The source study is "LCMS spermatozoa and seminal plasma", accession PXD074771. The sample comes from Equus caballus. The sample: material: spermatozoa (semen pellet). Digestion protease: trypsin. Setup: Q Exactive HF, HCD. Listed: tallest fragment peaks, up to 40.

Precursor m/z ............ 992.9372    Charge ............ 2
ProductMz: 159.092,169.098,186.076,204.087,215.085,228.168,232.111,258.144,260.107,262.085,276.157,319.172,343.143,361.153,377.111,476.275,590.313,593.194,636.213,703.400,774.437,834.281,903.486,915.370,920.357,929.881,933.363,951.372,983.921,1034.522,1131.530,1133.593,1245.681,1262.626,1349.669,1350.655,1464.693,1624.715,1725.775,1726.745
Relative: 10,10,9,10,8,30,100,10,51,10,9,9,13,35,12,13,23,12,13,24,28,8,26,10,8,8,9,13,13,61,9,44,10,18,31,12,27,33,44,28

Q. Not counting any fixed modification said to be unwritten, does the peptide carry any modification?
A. Yep: carbamidomethylation on C1 and carbamidomethylation on C4.

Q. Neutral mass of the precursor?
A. A neutral mass of 1983.860 Da follows from (m/z − 1.00728) × 2.

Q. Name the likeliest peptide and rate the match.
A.
  C(cam)VTC(cam)DSEVMEALNSLEK: 99%

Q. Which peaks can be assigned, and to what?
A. 232.111 [a2]; 258.144 [y2-H2O]; 260.107 [b2]; 262.085 [int TC(cam)]; 276.157 [y2]; 343.143 [b3-H2O]; 361.153 [b3]; 377.111 [int TC(cam)D]; 476.275 [y4]; 590.313 [y5]; 636.213 [b5]; 703.400 [y6]; 774.437 [y7]; 834.281 [b7-H2O]; 903.486 [y8]; 951.372 [b8]; 983.921 [precursor-H2O 2+]; 1034.522 [y9]; 1133.593 [y10]; 1262.626 [y11]; 1349.669 [y12]; 1464.693 [y13]; 1624.715 [y14]; 1725.775 [y15]

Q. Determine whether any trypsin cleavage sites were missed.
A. No missed cleavages.